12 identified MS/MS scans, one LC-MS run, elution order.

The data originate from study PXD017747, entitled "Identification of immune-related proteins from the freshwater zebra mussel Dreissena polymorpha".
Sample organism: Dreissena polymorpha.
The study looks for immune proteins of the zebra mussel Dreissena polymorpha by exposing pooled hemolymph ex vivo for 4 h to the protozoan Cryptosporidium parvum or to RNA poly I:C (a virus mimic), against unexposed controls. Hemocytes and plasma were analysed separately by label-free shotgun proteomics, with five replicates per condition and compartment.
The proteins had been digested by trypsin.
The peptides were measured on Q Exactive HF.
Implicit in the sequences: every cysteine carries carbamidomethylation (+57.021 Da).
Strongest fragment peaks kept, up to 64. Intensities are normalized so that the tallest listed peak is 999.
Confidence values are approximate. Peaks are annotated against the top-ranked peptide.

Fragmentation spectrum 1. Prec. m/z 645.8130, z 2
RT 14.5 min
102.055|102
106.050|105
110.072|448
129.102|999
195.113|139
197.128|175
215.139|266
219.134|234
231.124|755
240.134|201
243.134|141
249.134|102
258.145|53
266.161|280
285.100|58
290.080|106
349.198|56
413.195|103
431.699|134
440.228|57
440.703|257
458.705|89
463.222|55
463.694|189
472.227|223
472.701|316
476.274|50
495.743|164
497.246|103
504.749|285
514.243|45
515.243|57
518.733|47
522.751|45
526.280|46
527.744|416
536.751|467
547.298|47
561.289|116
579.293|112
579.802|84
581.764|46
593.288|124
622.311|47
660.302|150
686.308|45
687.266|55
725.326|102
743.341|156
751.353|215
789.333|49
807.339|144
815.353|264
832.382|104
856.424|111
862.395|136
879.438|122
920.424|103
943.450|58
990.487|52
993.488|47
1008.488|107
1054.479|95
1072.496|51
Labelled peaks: 102.06 (Imm-E), 106.05 (y1), 110.07 (Imm-H), 219.13 (y2), 249.13 (b2-NH3), 266.16 (b2), 349.20 (b3-CH4SO), 413.20 (b3), 463.22 (b7-H2O++), 472.23 (b7++), 476.27 (y4), 526.28 (b4), 527.74 (b8-H2O++), 536.75 (b8++), 581.76 (y9++), 593.29 (b9++), 622.31 (b5-CH4SO), 686.31 (b5), 751.35 (b6-CH4SO), 815.35 (b6), 943.45 (b7), 1008.49 (b8-CH4SO), 1054.48 (b8-H2O), 1072.50 (b8)
Candidate peptides:
#1 KHM(ox)LCEKEIS - almost certain, 99%
Monoisotopic mass: 1289.6108 Da | Mass error: +0.5 ppm | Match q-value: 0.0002 | Order not fixed by the main ion series: none

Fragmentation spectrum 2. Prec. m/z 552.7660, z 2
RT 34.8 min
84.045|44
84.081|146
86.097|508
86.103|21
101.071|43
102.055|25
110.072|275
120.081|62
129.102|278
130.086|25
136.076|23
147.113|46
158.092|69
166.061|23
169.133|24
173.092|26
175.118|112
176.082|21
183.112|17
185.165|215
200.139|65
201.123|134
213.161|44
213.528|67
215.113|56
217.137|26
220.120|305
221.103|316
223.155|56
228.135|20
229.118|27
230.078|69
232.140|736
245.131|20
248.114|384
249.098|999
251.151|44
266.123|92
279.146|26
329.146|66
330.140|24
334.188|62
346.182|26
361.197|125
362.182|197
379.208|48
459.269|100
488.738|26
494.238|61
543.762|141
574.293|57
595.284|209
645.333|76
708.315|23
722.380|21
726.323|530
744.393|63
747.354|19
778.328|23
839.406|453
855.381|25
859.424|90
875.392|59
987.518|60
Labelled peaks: 84.05 (Imm-Q-NH3), 86.10 (Imm-L/I), 101.07 (a1), 110.07 (Imm-H), 120.08 (Imm-F), 158.09 (y1-NH3), 175.12 (y1), 215.11 (y2-NH3), 217.14 (IM-CO internal), 223.16 (HI-CO internal), 232.14 (y2), 245.13 (IM internal), 248.11 (b2-H2O), 249.10 (b2-NH3), 251.15 (HI internal), 266.12 (b2), 330.14 (y3-NH3), 346.18 (IMT internal), 361.20 (b3-H2O), 362.18 (b3-NH3), 379.21 (b3), 488.74 (y8++), 494.24 (y4), 543.76 (precursor-H2O++), 595.28 (y5), 708.32 (y6-H2O), 726.32 (y6), 839.41 (y7), 855.38 (b7-H2O)
Candidate peptides:
#1 QHIMTFDGR - almost certain, 99%
Monoisotopic mass: 1103.5182 Da | Mass error: -0.7 ppm | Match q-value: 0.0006 | Order not fixed by the main ion series: F6-D7

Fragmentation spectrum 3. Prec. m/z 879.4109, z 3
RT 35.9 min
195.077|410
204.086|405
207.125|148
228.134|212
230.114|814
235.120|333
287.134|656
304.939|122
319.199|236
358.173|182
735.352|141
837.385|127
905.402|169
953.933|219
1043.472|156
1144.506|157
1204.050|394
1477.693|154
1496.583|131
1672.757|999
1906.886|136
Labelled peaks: 207.13 (PH-CO internal), 228.13 (GAV internal), 230.11 (b2), 235.12 (PH internal), 287.13 (b3), 319.20 (y3), 358.17 (b4), 905.40 (y17++), 953.93 (y18++), 1043.47 (y10), 1144.51 (y11), 1204.05 (y23++), 1672.76 (y16), 1906.89 (y18)
Candidate peptides:
#1 TQGAVICPHPAMQTTSCTSTTSTAK - highly likely, 90%
Monoisotopic mass: 2635.2040 Da | Mass error: +2.6 ppm | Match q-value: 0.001 | Order not fixed by the main ion series: T1-Q2, V5-C7, P10-T14, S16-S22, T23-K25

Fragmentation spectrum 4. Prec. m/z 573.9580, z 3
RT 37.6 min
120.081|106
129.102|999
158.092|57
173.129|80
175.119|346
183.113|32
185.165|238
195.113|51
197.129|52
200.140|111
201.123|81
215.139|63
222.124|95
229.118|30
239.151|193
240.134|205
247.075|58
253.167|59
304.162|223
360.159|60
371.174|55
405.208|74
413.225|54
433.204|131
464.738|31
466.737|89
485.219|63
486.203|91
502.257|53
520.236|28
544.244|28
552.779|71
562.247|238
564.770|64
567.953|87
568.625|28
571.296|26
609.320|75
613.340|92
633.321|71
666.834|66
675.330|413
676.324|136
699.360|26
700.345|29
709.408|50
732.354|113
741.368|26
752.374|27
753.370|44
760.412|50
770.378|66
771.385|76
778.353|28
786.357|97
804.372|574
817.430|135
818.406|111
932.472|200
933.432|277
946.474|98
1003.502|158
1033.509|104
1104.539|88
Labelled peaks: 158.09 (y1-NH3), 175.12 (y1), 197.13 (LT-H2O internal), 200.14 (AK internal), 201.12 (DL-CO internal), 215.14 (LT internal), 229.12 (DL internal), 239.15 (b2-H2O), 240.13 (b2-NH3), 247.08 (MD internal), 304.16 (y2), 360.16 (MDL internal), 371.17 (b3-NH3), 433.20 (y3), 466.74 (y7++), 485.22 (b4-H2O), 486.20 (b4-NH3), 502.26 (y8++), 552.78 (y9++), 562.25 (y4), 567.95 (precursor-H2O+++), 571.30 (b10-NH3++), 609.32 (y10++), 666.83 (y11++), 675.33 (y5), 732.35 (y12++), 770.38 (b7-H2O), 786.36 (y6-H2O), 804.37 (y6), 932.47 (y7), 1003.50 (y8)
Candidate peptides:
#1 QKMDLTAKELEEER - almost certain, 99%
Monoisotopic mass: 1718.8509 Da | Mass error: +0.7 ppm | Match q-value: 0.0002 | Order not fixed by the main ion series: Q1-K2

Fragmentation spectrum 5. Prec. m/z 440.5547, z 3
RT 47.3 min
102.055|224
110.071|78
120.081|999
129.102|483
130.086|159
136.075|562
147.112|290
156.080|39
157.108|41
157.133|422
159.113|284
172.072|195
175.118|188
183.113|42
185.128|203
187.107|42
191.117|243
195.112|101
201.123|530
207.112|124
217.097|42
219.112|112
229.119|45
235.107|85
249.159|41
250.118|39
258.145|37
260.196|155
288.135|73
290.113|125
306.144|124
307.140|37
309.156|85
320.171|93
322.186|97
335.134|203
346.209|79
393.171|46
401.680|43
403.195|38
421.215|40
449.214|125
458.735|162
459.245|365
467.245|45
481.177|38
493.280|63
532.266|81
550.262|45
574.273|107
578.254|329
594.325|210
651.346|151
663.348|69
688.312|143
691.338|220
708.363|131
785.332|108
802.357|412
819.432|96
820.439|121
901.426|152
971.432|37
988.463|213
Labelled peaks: 110.07 (Imm-H), 120.08 (Imm-F), 157.11 (y1-H2O), 157.13 (a2), 175.12 (y1), 185.13 (b2), 288.14 (AFS-H2O internal), 306.14 (AFS internal), 322.19 (y2), 393.17 (y6-NH3++), 401.68 (y6++), 459.25 (y3), 481.18 (NNDH internal), 574.27 (y4), 688.31 (y5), 785.33 (y6-NH3), 802.36 (y6), 901.43 (y7), 971.43 (y8-NH3), 988.46 (y8)
Candidate peptides:
#1 IAFSVNNDHFR - almost certain, 99%
Monoisotopic mass: 1318.6418 Da | Mass error: +0.3 ppm | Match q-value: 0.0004 | Order not fixed by the main ion series: I1-A2

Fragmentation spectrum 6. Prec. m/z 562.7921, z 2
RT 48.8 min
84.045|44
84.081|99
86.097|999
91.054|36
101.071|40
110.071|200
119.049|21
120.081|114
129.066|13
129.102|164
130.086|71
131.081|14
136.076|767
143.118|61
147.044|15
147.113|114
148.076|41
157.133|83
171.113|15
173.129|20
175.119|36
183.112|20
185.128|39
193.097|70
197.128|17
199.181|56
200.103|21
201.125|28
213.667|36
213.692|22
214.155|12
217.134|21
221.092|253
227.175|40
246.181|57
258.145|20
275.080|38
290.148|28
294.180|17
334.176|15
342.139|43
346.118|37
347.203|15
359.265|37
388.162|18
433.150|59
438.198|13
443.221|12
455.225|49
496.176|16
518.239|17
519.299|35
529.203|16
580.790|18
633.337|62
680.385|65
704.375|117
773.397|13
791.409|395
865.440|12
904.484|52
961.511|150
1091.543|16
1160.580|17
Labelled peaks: 84.08 (Imm-K-NH3), 86.10 (Imm-L/I), 129.10 (y1-H2O), 130.09 (y1-NH3), 136.08 (Imm-Y), 143.12 (GI-CO internal), 147.11 (y1), 171.11 (GI internal), 173.13 (IS-CO internal), 183.11 (IS-H2O internal), 193.10 (a2), 201.13 (IS internal), 221.09 (b2), 246.18 (y2), 258.15 (GIS internal), 275.08 (NC internal), 334.18 (b3), 346.12 (ANC internal), 359.27 (y3), 388.16 (NCI internal), 433.15 (SANC internal), 519.30 (y4), 633.34 (y5), 704.38 (y6), 773.40 (y7-H2O), 791.41 (y7), 904.48 (y8), 961.51 (y9)
Candidate peptides:
#1 YGISANCIVK - almost certain, 99%
Monoisotopic mass: 1123.5696 Da | Mass error: +0.1 ppm | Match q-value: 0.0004 | Order not fixed by the main ion series: none

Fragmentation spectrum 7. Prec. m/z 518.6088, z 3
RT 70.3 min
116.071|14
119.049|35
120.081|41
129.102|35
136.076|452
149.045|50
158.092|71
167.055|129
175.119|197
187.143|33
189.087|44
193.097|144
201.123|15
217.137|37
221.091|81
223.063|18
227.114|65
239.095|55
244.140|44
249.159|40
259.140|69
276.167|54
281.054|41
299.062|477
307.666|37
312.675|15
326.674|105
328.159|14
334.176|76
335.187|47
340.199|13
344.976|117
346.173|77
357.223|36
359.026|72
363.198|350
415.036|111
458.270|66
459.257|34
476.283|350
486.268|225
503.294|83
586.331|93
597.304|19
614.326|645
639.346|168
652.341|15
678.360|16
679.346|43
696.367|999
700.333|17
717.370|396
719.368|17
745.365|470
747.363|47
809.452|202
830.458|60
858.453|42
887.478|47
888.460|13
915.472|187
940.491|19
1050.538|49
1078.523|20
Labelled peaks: 136.08 (Imm-Y), 158.09 (y1-NH3), 175.12 (y1), 189.09 (ST internal), 193.10 (GY-CO internal), 201.12 (LS internal), 221.09 (GY internal), 227.11 (b2-NH3), 244.14 (b2), 259.14 (y2-NH3), 276.17 (y2), 307.67 (b5++), 334.18 (LGY internal), 340.20 (b3-NH3), 346.17 (y3-NH3), 357.22 (b3), 363.20 (y3), 458.27 (y4-H2O), 459.26 (y4-NH3), 476.28 (y4), 486.27 (b4), 586.33 (a5), 597.30 (b5-NH3), 614.33 (b5), 639.35 (y5), 678.36 (y6-H2O), 679.35 (y6-NH3), 696.37 (y6), 717.37 (a6), 745.37 (b6), 809.45 (y7), 830.46 (a7), 858.45 (b7), 887.48 (a8), 915.47 (b8), 940.49 (y8), 1050.54 (y9-H2O)
Candidate peptides:
#1 SRIEQMLGYLSTR - almost certain, 99%
Monoisotopic mass: 1552.8032 Da | Mass error: +0.9 ppm | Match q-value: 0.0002 | Order not fixed by the main ion series: S1-R2

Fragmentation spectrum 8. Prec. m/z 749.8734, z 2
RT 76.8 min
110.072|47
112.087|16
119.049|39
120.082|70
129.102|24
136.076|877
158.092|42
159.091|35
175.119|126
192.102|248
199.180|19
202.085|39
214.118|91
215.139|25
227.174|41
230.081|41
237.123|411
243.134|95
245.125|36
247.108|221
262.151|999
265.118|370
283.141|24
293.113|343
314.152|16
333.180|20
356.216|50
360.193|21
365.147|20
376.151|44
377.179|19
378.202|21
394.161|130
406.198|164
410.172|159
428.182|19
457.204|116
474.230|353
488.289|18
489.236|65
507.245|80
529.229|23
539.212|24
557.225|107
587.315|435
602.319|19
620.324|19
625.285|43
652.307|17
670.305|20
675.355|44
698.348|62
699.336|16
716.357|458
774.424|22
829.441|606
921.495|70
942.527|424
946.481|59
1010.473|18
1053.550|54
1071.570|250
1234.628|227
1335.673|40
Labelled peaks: 112.09 (Imm-R-NH3), 136.08 (Imm-Y), 158.09 (y1-NH3), 175.12 (y1), 199.18 (LL-CO internal), 215.14 (EL-CO internal), 227.17 (LL internal), 237.12 (a2), 243.13 (EL internal), 245.13 (y2-NH3), 247.11 (b2-H2O), 262.15 (y2), 265.12 (b2), 293.11 (YE internal), 356.22 (ELL internal), 376.15 (TYE-H2O internal), 377.18 (y3), 394.16 (TYE internal), 406.20 (YEL internal), 410.17 (b3-H2O), 428.18 (b3), 457.20 (y4-NH3), 474.23 (y4), 507.25 (TYEL internal), 529.23 (a4), 539.21 (b4-H2O), 557.23 (b4), 587.32 (y5), 670.31 (b5), 698.35 (y6-H2O), 699.34 (y6-NH3), 716.36 (y6), 829.44 (y7), 942.53 (y8), 1053.55 (y9-H2O), 1071.57 (y9), 1234.63 (y10), 1335.67 (y11)
Candidate peptides:
#1 YTYELLELPDSR - almost certain, 99%
Monoisotopic mass: 1497.7351 Da | Mass error: -1.9 ppm | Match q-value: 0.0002 | Order not fixed by the main ion series: none

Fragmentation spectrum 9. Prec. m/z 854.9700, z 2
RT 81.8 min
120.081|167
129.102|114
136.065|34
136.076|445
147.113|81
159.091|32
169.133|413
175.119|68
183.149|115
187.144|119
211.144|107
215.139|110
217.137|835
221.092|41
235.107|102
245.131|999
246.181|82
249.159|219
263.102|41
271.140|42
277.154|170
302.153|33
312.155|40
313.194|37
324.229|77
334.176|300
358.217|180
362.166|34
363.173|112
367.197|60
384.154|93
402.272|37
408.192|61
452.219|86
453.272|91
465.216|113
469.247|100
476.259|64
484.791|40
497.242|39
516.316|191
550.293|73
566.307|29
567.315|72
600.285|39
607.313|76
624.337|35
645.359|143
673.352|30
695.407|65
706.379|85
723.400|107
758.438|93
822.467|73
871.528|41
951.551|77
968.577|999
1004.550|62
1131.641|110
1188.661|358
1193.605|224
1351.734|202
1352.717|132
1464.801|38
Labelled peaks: 129.10 (y1-H2O), 136.08 (Imm-Y), 147.11 (y1), 183.15 (PL-CO internal), 211.14 (PL internal), 217.14 (a2), 221.09 (YG internal), 245.13 (b2), 246.18 (y2), 249.16 (LY-CO internal), 271.14 (NGV internal), 277.15 (LY internal), 324.23 (PLL internal), 334.18 (LYG internal), 358.22 (b3), 384.15 (YGY internal), 402.27 (y4), 408.19 (MLY internal), 453.27 (PLLE internal), 465.22 (MLYG internal), 484.79 (y9++), 497.24 (LYGY internal), 516.32 (y5), 567.32 (PLLEN internal), 624.34 (PLLENG internal), 645.36 (y6), 758.44 (y7), 871.53 (y8), 951.55 (y9-NH3), 968.58 (y9), 1131.64 (y10), 1188.66 (y11), 1193.61 (b10), 1351.73 (y12), 1464.80 (y13)
Candidate peptides:
#1 IMLYGYPLLENGVVK - almost certain, 99%
Monoisotopic mass: 1707.9270 Da | Mass error: -0.9 ppm | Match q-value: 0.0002 | Order not fixed by the main ion series: I1-M2, G12-V13

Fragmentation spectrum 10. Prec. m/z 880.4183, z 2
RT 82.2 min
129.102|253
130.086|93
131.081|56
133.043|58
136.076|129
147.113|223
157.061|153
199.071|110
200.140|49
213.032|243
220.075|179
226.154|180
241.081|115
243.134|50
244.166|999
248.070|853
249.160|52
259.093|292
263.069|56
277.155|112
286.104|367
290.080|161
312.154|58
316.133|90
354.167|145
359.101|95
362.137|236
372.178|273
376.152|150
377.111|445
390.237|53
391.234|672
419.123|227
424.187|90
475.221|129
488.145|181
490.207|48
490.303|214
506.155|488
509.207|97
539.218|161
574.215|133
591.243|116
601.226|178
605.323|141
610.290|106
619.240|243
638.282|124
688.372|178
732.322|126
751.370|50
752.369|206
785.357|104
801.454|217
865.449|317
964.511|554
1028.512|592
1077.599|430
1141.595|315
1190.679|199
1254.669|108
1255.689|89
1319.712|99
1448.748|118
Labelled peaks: 129.10 (y1-H2O), 130.09 (y1-NH3), 133.04 (Imm-C(cam)), 136.08 (Imm-Y), 147.11 (y1), 220.08 (a2), 226.15 (y2-H2O), 241.08 (EE-H2O internal), 243.13 (EL internal), 244.17 (y2), 248.07 (b2), 249.16 (LY-CO internal), 259.09 (EE internal), 263.07 (M(ox)D internal), 277.16 (LY internal), 290.08 (CE internal), 354.17 (EEL-H2O internal), 359.10 (b3-H2O), 362.14 (M(ox)DV internal), 372.18 (EEL internal), 376.15 (IM(ox)D internal), 377.11 (b3), 390.24 (LLY internal), 391.23 (y3), 419.12 (CEE internal), 424.19 (YIM(ox) internal), 475.22 (IM(ox)DV internal), 488.15 (b4-H2O), 490.30 (y4), 506.16 (b4), 509.21 (M(ox)DVF internal), 539.22 (YIM(ox)D internal), 591.24 (a5), 601.23 (b5-H2O), 605.32 (y5), 619.24 (b5), 732.32 (b6), 752.37 (y6), 801.45 (y7-CH4SO), 865.45 (y7), 964.51 (y8-CH4SO), 1028.51 (y8), 1077.60 (y9-CH4SO), 1141.60 (y9), 1190.68 (y10-CH4SO), 1254.67 (y10)
Candidate peptides:
#1 SCEELLYIM(ox)DVFPK - almost certain, 99%
Monoisotopic mass: 1758.8208 Da | Mass error: +0.7 ppm | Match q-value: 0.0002 | Order not fixed by the main ion series: S1-C2

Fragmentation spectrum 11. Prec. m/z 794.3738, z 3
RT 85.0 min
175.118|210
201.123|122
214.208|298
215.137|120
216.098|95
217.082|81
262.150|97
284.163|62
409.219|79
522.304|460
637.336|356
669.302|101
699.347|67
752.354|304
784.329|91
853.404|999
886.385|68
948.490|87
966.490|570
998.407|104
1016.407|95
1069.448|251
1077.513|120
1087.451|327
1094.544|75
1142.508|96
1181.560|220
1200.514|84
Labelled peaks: 175.12 (y1), 201.12 (LS internal), 215.14 (LT internal), 216.10 (SQ internal), 217.08 (SE internal), 262.15 (y2), 409.22 (y3), 522.30 (y4), 637.34 (y5), 669.30 (b6), 752.35 (y6), 784.33 (b7), 853.40 (y7), 948.49 (y8-H2O), 966.49 (y8), 998.41 (b9-H2O), 1016.41 (b9), 1069.45 (b10-H2O), 1077.51 (y9-NH3), 1087.45 (b10), 1094.54 (y9), 1181.56 (y10)
Candidate peptides:
#1 MSEAIHDMTALSQLTDDIFSR - almost certain, 99%
Monoisotopic mass: 2380.1039 Da | Mass error: -1.8 ppm | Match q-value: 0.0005 | Order not fixed by the main ion series: M1-H6, M8-T9

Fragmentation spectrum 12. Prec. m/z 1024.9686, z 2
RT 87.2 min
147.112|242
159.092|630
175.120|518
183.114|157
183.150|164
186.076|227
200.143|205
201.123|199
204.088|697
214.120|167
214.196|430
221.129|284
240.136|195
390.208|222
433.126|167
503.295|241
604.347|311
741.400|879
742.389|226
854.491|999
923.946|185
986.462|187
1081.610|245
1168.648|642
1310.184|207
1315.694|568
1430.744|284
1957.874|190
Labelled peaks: 159.09 (Imm-W), 175.12 (y1), 390.21 (y3), 433.13 (b4), 503.30 (y4), 604.35 (y5), 741.40 (y6), 854.49 (y7), 923.95 (y15++), 1081.61 (y9), 1168.65 (y10), 1315.69 (y11), 1430.74 (y12)
Candidate peptides:
#1 SDDDWDFSNIIHTLTNR - almost certain, 99%
Monoisotopic mass: 2047.9235 Da | Mass error: -0.4 ppm | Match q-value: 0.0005 | Order not fixed by the main ion series: S1-D2, N9-I10, T15-N16